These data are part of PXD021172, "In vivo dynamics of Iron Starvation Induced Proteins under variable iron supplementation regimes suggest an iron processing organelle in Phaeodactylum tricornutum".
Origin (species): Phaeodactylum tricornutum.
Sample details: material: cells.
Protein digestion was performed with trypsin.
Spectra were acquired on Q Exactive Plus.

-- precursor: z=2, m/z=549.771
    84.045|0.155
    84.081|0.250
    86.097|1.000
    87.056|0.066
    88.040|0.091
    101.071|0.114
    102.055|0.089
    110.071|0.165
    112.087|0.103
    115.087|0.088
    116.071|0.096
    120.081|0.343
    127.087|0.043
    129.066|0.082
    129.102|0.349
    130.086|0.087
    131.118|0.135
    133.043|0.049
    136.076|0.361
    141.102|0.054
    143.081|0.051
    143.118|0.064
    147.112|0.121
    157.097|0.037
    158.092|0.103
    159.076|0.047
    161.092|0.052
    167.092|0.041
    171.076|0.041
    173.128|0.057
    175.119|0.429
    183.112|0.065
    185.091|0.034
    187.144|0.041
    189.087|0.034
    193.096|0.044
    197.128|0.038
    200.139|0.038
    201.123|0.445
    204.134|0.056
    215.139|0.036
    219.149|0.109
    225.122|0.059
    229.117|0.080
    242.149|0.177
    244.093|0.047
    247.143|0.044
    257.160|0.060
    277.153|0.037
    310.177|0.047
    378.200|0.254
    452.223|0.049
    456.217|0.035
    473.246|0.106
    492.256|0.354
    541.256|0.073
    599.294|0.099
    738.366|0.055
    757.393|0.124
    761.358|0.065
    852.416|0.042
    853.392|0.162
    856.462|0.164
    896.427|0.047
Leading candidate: DLDRFNYR [99%]
Molecular formula: C48H71N15O15; Intensity explained: 53%; Cleavages seen: 7 of 7; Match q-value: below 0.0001; Protein match: Carbonic anhydrase (PTTT1_LOCUS47138, A0A8J9SF66); Position in protein: 23-30; Species: Phaeodactylum tricornutum
Peak identities:
86.097 immonium L/I
87.056 immonium N
88.040 a1
112.087 immonium R-17
120.081 immonium F
136.076 immonium Y
158.092 y1-17
175.119 y1
201.123 a2
229.117 b2
378.200 y5^2
452.223 y3
492.256 y7^2
541.256 prec-17^2
599.294 y4
738.366 y5-17
761.358 b6
852.416 y6-18
853.392 y6-17